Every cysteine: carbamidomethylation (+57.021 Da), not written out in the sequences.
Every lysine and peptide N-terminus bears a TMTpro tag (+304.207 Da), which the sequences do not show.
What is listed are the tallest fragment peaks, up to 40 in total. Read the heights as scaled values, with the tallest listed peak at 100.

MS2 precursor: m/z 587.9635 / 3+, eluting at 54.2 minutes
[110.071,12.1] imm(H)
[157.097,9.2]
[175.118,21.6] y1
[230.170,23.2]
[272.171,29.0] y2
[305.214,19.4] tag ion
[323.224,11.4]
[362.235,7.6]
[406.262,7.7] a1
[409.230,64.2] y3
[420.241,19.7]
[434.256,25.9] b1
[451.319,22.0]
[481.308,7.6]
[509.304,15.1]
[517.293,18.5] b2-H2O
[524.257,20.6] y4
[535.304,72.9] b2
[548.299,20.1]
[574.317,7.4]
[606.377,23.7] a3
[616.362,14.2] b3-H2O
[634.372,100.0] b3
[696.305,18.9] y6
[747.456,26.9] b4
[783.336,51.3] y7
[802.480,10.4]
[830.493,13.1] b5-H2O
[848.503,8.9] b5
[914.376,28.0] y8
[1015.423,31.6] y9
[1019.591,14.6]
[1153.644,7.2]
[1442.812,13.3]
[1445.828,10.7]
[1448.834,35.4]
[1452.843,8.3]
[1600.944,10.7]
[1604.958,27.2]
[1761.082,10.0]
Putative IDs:
* ETVITMSGDDHPR: high
PTMs: only the fixed ones
Molecular formula: C67[13C]7H121N19[15N]2O26S
Calculated mass: 1760.8688 Da
Precursor error: -0.1 ppm
Share of listed intensity explained: 68%
Bond coverage: 11 of 12
Species: Mus musculus
Precursor neutral mass: 1760.869 Da
Order taken from the database: G8-D9

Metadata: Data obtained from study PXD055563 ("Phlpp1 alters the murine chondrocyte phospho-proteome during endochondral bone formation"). Sample origin: Mus musculus. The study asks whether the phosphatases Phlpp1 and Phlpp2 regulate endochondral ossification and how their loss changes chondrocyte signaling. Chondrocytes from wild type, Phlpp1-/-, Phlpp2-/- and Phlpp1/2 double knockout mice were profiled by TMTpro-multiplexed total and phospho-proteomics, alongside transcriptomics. Sample details: material: chondrocytes; extract: total protein (unenriched); fraction: 04. The protease used was trypsin. The instrument in this experiment was Orbitrap Fusion Lumos.